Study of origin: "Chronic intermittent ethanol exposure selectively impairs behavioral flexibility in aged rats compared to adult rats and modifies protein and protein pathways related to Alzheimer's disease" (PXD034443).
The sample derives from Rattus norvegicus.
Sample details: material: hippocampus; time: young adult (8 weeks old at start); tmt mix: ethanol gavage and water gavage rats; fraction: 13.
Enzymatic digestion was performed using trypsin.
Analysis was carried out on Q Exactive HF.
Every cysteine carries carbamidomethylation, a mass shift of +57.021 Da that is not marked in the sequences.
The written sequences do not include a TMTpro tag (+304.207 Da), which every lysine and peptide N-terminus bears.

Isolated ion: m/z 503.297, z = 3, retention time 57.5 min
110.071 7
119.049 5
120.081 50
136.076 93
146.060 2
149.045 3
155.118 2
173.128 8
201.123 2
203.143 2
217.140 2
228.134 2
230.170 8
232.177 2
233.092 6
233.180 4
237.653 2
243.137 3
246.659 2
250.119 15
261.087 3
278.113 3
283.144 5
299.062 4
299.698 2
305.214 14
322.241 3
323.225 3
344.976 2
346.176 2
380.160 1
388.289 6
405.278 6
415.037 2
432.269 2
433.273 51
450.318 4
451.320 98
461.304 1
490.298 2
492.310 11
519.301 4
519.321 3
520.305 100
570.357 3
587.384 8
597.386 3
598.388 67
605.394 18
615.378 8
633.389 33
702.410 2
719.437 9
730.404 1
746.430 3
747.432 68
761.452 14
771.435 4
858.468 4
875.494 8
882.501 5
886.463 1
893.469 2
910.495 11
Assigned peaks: 451.320 (y1) | 598.388 (y2) | 299.698 (y2^2) | 761.452 (y3) | 875.494 (y4) | 433.273 (b1) | 520.305 (b2) | 633.389 (b3) | 747.432 (b4) | 910.495 (b5) | 858.468 (y4-NH3) | 615.378 (b3-H2O) | 730.404 (b4-NH3) | 893.469 (b5-NH3) | 405.278 (a1) | 492.310 (a2) | 605.394 (a3) | 719.437 (a4) | 882.501 (a5) | 173.128 (int(SI-CO)) | 201.123 (int(SI)) | 228.134 (int(IN)) | 250.119 (int(NY-CO)) | 278.113 (int(NY)) | 120.081 (immonium F) | 136.076 (immonium Y) | 305.214 (whole tag)
Sequence: QSINYFK
Probability correct: 0.99
Calculated mass: 1506.8692 Da | Explained intensity: 85% | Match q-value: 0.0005 | Observed mass: 1506.869 Da